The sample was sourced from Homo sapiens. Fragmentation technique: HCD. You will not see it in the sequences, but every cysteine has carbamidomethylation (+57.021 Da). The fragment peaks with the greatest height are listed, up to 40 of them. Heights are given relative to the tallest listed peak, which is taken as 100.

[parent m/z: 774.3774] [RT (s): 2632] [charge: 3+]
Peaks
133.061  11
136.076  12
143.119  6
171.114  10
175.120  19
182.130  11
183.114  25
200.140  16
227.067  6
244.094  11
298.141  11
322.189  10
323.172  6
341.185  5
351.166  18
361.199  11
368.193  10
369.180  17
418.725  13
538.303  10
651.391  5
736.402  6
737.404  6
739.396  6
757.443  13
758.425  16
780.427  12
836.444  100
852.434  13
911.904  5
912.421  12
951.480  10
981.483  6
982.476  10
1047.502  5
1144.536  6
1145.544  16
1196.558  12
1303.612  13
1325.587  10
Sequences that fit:
1. QVSALGLEAQEDEDPSYKWR [strong, 90%]
Modifications: none
Elemental formula: C101H153N27O36
Theoretical neutral mass: 2320.0972 Da
Precursor error: +5.7 ppm
Backbone bonds with an ion: 7 of 19
Order taken from the database: Q1-V2, S3-L5, G6-E13, S16-K18
Ions assigned: 836.444 y6 | 175.120 y1 | 369.180 b4-NH3 | 200.140 a2 | 852.434 b9-NH3 | 418.725 y6 2+ | 136.076 immonium Y | 780.427 b8-H2O | 298.141 b3-NH3 | 361.199 y2 | 171.114 internal LG | 951.480 y7 | 538.303 b6-H2O | 368.193 b4-H2O | 143.119 internal LG-CO | 739.396 y5 | 1047.502 y18 2+ | 911.904 y15 2+ | 651.391 b7-H2O